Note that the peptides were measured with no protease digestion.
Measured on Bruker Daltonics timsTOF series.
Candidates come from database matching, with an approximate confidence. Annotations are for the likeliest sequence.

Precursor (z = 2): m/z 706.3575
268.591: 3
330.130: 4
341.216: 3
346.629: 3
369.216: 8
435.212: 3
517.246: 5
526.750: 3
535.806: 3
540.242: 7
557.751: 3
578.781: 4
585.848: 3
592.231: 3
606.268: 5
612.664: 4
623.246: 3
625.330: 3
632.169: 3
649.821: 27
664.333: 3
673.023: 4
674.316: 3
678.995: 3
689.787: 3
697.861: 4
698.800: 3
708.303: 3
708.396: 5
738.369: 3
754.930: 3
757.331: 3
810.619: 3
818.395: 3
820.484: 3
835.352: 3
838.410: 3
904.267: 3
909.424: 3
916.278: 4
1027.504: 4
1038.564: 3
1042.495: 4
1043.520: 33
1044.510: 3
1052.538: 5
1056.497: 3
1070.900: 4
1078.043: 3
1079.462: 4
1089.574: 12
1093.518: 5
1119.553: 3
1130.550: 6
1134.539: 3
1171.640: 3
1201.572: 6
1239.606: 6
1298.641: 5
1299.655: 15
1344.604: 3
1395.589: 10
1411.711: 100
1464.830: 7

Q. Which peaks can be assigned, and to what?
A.
341.216: a4
369.216: b4
592.231: y5
649.821: y12^2+
697.861: precursor-NH3^2+
818.395: y7
820.484: b8
1043.520: y9
1044.510: y9 isotope
1130.550: y10
1201.572: y11
1298.641: y12
1411.711: precursor

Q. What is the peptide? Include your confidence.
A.
- IPASPQLLTDGHY [very strong, 99%]

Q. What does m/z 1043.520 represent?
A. m/z 1043.520 represents y9, namely the last 9 residues (PQLLTDGHY), charge 1+.

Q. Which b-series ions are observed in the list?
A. b4 and b8.